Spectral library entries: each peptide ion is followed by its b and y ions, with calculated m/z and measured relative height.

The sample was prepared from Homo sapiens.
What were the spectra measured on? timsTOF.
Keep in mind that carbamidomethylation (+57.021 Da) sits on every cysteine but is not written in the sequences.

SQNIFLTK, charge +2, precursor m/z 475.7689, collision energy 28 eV
330.1408, 100 "b3"; 361.2445, 31 "y3"; 508.3130, 86 "y4"; 590.2933, 83 "b5"
621.3970, 98 "y5"; 735.4399, 61 "y6"

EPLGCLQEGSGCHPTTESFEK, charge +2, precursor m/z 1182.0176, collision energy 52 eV
397.2082, 36 "b4"; 510.2558, 34 "y4"; 670.3229, 43 "b6"; 938.4465, 96 "y8"
984.4455, 100 "b9"; 1235.5361, 57 "y10"

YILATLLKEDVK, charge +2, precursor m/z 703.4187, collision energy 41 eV
277.1547, 64 "b2"; 361.2082, 34 "y3"; 390.2387, 50 "b3"; 461.2758, 56 "b4"
490.2508, 57 "y4"; 562.3235, 40 "b5"; 618.3457, 63 "y5"; 675.4076, 44 "b6"
731.4298, 100 "y6"; 788.4916, 74 "b7"; 844.5139, 58 "y7"; 945.5615, 73 "y8"
1016.5986, 47 "y9"; 1045.6292, 31 "b9"; 1129.6827, 63 "y10"

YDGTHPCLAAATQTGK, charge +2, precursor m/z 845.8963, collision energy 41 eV
534.2882, 82 "y5"; 574.2256, 100 "b5"; 605.3253, 81 "y6"; 747.3995, 34 "y8"
831.3090, 33 "b7"; 1020.5143, 35 "y10"; 1117.5670, 9 "y11"

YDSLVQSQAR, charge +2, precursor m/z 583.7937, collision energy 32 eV
279.0975, 28 "b2"; 366.1296, 41 "b3"; 461.2467, 6 "y4"; 479.2137, 43 "b4"
578.2820, 57 "b5"; 589.3052, 42 "y5"; 688.3737, 52 "y6"; 793.3727, 51 "b7"
801.4577, 57 "y7"; 888.4897, 100 "y8"; 1003.5167, 42 "y9"

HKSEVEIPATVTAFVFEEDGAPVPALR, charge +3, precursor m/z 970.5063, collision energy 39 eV
456.2929, 75 "y4"; 652.4141, 75 "y6"; 700.3644, 45 "y13²⁺"; 755.8986, 74 "b14²⁺"
773.8986, 100 "y14²⁺"; 823.4308, 53 "b7"; 895.4996, 77 "y9"; 1129.5524, 72 "b21²⁺"
1178.0789, 65 "b22²⁺"; 1227.6130, 62 "b23²⁺"; 1546.7900, 11 "y14"

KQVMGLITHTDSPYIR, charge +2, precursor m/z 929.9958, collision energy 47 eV
356.2292, 59 "b3"; 487.2697, 48 "b4"; 544.2912, 60 "b5"; 548.3191, 56 "y4"
635.3511, 37 "y5"; 657.3752, 100 "b6"; 750.3781, 42 "y6"; 770.4593, 45 "b7"
851.4258, 39 "y7"; 871.5070, 58 "b8"; 988.4847, 40 "y8"; 1089.5323, 39 "y9"
1202.6165, 34 "y10"; 1503.7625, 8 "y13"

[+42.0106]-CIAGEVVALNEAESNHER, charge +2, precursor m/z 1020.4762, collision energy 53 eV
842.3751, 41 "y7"; 842.4077, 65 "b8"; 971.4177, 11 "y8"; 1269.6144, 32 "b12"
1485.6890, 100 "b14"